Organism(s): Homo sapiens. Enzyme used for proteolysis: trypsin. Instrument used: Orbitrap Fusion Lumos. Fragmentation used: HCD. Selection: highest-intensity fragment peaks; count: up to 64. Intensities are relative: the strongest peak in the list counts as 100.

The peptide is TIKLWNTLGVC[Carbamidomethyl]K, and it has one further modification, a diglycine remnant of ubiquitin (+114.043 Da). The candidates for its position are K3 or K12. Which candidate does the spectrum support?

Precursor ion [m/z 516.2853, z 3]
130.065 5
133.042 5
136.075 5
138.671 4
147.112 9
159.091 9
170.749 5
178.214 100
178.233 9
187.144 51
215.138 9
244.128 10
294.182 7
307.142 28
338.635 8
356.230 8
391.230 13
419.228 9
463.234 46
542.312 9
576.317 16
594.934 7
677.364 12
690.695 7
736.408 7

Looking at y2 at 307.142, y4 at 463.234 and y5 at 576.317, the match is with K3, not with K12. The location is K3: TIK[GG]LWNTLGVC[Carbamidomethyl]K.

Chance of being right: 0.99
Labelled peaks:
147.112,y1
307.142,y2
463.234,y4
576.317,y5
677.364,y6
215.138,b2
187.144,a2
356.230,int(IK[GG])
133.042,C(cam) immonium
159.091,W immonium